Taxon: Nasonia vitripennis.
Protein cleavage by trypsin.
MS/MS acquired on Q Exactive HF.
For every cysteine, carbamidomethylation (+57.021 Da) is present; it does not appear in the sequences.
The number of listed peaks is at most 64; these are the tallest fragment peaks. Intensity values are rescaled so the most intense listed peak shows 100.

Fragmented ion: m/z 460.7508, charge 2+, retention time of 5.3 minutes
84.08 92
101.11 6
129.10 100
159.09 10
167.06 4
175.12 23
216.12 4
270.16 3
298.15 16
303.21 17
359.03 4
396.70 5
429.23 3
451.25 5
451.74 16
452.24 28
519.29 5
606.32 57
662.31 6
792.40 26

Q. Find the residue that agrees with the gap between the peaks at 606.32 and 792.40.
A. The interval measures 186.08 and matches tryptophan (W), residue mass 186.08.

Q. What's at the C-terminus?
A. Arginine, i.e. R.

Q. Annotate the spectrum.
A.
175.12 y1
303.21 y2
519.29 y4
606.32 y5
792.40 y6
396.70 y6²⁺
298.15 b2-NH3
101.11 a1
451.74 p-H2O²⁺
452.24 p-NH3²⁺
84.08 K-NH3 immonium
159.09 W immonium

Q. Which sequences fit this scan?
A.
1) KWSSEKR: 99%

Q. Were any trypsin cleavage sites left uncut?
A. The missed-cleavage count is 2, with no cut after K1 and K6.

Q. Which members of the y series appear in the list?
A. y1, y2, y4, y5 and y6.

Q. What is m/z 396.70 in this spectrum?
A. The peak at m/z 396.70 belongs to y6²⁺, i.e. the last 6 residues (WSSEKR), charge 2+.